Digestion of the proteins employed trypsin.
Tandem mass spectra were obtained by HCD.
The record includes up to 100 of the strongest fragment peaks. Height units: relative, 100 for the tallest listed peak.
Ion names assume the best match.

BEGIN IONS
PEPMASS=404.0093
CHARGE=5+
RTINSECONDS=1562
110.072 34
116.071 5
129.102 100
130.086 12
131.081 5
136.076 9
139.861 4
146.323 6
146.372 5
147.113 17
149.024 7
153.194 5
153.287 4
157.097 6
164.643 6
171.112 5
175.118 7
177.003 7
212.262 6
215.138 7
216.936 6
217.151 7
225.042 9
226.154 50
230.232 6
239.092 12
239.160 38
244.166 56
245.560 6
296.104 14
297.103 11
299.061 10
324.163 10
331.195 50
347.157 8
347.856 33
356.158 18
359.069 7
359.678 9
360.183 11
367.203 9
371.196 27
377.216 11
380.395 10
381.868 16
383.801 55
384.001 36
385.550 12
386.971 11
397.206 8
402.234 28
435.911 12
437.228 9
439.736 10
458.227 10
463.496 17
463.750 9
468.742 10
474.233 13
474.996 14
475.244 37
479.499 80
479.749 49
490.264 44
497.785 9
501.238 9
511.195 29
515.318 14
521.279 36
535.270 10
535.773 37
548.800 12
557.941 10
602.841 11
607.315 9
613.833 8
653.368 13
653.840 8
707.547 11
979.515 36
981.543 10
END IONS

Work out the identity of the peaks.
110.072 [imm. H], 129.102 [y1-H2O+], 130.086 [y1-NH3+], 147.113 [y1+], 157.097 [y3-H2O++], 171.112 [a2+], 226.154 [y2-H2O+], 244.166 [y2+], 331.195 [y3+], 347.157 [b6-H2O++], 356.158 [b6++], 377.216 [y7++], 383.801 [y17^5], 384.001 [y17^5 M+1], 402.234 [y4+], 435.911 [y12+++], 490.264 [y9++], 501.238 [b13+++], 511.195 [int. PM(+15.99)EH], 515.318 [y5+], 602.841 [y11++], 653.368 [y12++], 979.515 [y9+]

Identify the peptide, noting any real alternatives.
* TPM(+15.99)EHVTPKPETHLASPK (confident, 99%)